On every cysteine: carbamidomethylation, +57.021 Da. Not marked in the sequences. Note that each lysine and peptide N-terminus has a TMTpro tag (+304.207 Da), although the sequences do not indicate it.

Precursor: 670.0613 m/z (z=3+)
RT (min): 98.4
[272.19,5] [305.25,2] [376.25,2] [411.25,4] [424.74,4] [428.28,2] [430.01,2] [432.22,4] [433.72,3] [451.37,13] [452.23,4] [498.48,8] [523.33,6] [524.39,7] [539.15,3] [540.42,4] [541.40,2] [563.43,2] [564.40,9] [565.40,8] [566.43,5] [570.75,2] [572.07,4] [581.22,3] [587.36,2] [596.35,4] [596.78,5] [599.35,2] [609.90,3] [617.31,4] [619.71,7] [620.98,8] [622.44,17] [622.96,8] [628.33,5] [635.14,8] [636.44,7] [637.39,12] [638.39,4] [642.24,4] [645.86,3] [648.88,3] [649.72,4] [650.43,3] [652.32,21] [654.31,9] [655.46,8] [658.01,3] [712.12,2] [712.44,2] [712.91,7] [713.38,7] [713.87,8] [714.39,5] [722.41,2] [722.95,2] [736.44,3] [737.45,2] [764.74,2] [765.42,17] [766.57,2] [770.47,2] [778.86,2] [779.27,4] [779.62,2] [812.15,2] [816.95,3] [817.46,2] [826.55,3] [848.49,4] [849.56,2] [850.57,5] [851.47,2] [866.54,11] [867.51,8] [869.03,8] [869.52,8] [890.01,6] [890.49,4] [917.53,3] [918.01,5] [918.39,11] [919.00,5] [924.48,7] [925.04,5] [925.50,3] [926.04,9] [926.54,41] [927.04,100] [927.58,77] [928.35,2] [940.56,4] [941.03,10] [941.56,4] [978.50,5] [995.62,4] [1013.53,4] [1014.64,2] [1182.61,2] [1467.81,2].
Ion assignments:
* 272.19 = y2
* 376.25 = b1
* 428.28 = y3
* 622.44 = y10^2+
* 637.39 = y5-NH3
* 638.39 = y5-NH3 isotope
* 654.31 = y5
* 765.42 = b4
* 766.57 = b4 isotope
* 816.95 = y13^2+
* 848.49 = b5-H2O
* 849.56 = b5-H2O isotope
* 866.54 = b5
* 869.03 = b12^2+
* 917.53 = b13^2+
* 1013.53 = b6
* 1014.64 = b6 isotope
* 1467.81 = b10
Candidates:
1) AFLETFQNVILRPR - 99%
Elemental formula: C87[13C]7H151N23[15N]2O23 | Precursor error: +1.5 ppm | Share of listed intensity explained: 16% | Bond coverage: 9 of 13 | Protein: Diaminobutyrate--2-oxoglutarate transaminase (KY5_1778, A0A291Q5L6) | Position in protein: 90-103 | Organism: Streptomyces formicae | Precursor neutral mass: 2007.162 Da | Order taken from the database: F2-E4, Q7-V9

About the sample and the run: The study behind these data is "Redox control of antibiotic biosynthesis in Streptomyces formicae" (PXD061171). Taxonomy: Streptomyces formicae. Biomass from SFM agar (5 days, cellophane) lysed in SDS, chloroform/methanol precipitation, trypsin digestion in SDC, TMT16plex labelling, pooled, high-pH reversed-phase fractionation, LC-MS/MS on Orbitrap Eclipse. Conditions of this sample: material: whole-cell biomass; medium: SFM agar; time: 5 days growth. Protein digestion was performed with trypsin. Acquisition details: instrument Orbitrap Eclipse, fragmentation CID. Fragments were measured at unit resolution, so match them within 0.5 m/z.